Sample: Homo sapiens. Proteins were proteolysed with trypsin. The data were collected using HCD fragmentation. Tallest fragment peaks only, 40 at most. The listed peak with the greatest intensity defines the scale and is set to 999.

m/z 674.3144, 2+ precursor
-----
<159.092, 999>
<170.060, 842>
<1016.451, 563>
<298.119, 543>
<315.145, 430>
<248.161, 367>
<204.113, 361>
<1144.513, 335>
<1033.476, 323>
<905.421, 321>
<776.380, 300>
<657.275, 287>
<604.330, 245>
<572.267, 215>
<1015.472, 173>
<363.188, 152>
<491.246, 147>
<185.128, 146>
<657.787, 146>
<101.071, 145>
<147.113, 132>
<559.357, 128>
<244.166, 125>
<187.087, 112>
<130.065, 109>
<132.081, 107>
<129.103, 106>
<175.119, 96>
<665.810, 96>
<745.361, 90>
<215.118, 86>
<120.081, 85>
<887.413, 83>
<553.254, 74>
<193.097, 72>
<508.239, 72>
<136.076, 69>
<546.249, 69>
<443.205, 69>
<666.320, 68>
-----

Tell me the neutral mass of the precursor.
1346.614 Da, found by subtracting 1.00728 from the m/z and multiplying the difference by 2.

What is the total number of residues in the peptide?
Residues: 11.

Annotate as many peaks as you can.
y1 +K at 147.11; y2 +T at 248.16; y3 +D at 363.19; y4 +Q at 491.25; y5 +L at 604.33; y7 +GD at 776.38; y8 +Q[Deamidated] at 905.42; y9 +Q at 1033.48; b2 +WQ at 315.15; b3 +Q at 443.21; y1-18 at 129.10; y8-18 at 887.41; y9-18 at 1015.47; y9-17 at 1016.45; y9-18^2 at 508.24; y10-17 at 1144.51; y10-18^2 at 572.27; b2-17 at 298.12; immonium Q at 101.07; immonium W at 159.09

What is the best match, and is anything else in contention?
WQQQ[Deamidated]GDLQDTK
Estimated probability: 0.99
Not ruled out: -

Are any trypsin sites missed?
There are none.